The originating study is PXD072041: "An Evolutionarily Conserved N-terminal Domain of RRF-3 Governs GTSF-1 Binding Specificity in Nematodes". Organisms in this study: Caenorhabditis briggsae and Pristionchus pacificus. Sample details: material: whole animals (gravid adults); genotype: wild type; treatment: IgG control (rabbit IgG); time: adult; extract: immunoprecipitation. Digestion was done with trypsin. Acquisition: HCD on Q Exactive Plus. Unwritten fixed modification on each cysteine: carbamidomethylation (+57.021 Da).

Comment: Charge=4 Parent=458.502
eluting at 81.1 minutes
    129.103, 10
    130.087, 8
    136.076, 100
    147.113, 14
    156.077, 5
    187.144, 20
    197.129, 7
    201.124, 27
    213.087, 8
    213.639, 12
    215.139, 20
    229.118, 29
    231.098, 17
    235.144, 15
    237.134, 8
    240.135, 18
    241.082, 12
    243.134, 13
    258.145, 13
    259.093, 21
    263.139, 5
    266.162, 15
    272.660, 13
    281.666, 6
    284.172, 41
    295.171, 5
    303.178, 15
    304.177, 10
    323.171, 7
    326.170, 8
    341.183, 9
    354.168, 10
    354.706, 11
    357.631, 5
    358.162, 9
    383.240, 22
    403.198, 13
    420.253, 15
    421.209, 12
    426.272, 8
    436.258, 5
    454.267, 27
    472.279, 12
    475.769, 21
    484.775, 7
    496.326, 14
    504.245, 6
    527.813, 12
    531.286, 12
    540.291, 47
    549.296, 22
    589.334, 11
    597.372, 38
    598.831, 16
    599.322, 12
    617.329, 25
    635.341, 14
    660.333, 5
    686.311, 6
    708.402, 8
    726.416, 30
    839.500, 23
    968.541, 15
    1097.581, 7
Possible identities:
* EKTIYVEELETLVHK (secure, 99%)
Elemental formula: C83H135N19O27
Theoretical neutral mass: 1829.9775 Da
Cleavages seen: 12 of 14
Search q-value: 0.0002
Precursor neutral mass: 1829.979 Da
Matched peaks:
    129.103, 10 [y1-H2O]
    130.087, 8 [y1-NH3]
    136.076, 100 [imm(Y)]
    147.113, 14 [y1]
    156.077, 5 [n/a]
    187.144, 20 [int(TI-CO)]
    197.129, 7 [int(TI-H2O)]
    201.124, 27 [int(VE-CO)]
    213.087, 8 [int(ET-H2O)]
    213.639, 12 [n/a]
    215.139, 20 [int(TI)]
    229.118, 29 [int(VE)]
    231.098, 17 [int(ET)]
    235.144, 15 [int(YV-CO)]
    237.134, 8 [int(VH)]
    240.135, 18 [b2-H2O]
    241.082, 12 [int(EE-H2O)]
    243.134, 13 [int(EL)]
    258.145, 13 [b2]
    259.093, 21 [int(EE)]
    263.139, 5 [int(YV)]
    266.162, 15 [y2-H2O]
    272.660, 13 [n/a]
    281.666, 6 [n/a]
    284.172, 41 [y2]
    295.171, 5 [n/a]
    303.178, 15 [n/a]
    304.177, 10 [n/a]
    323.171, 7 [n/a]
    326.170, 8 [n/a]
    341.183, 9 [b3-H2O]
    354.168, 10 [n/a]
    354.706, 11 [y6-H2O^2+]
    357.631, 5 [n/a]
    358.162, 9 [int(VEE)]
    383.240, 22 [y3]
    403.198, 13 [n/a]
    420.253, 15 [y7^2+]
    421.209, 12 [n/a]
    426.272, 8 [n/a]
    436.258, 5 [n/a]
    454.267, 27 [b4-H2O]
    472.279, 12 [b4]
    475.769, 21 [y8-H2O^2+]
    484.775, 7 [y8^2+]
    496.326, 14 [y4]
    504.245, 6 [n/a]
    527.813, 12 [n/a]
    531.286, 12 [n/a]
    540.291, 47 [y9-H2O^2+]
    549.296, 22 [y9^2+]
    589.334, 11 [n/a]
    597.372, 38 [y5]
    598.831, 16 [y10^2+]
    599.322, 12 [n/a]
    617.329, 25 [b5-H2O]
    635.341, 14 [b5]
    660.333, 5 [n/a]
    686.311, 6 [n/a]
    708.402, 8 [y6-H2O]
    726.416, 30 [y6]
    839.500, 23 [y7]
    968.541, 15 [y8]
    1097.581, 7 [y9]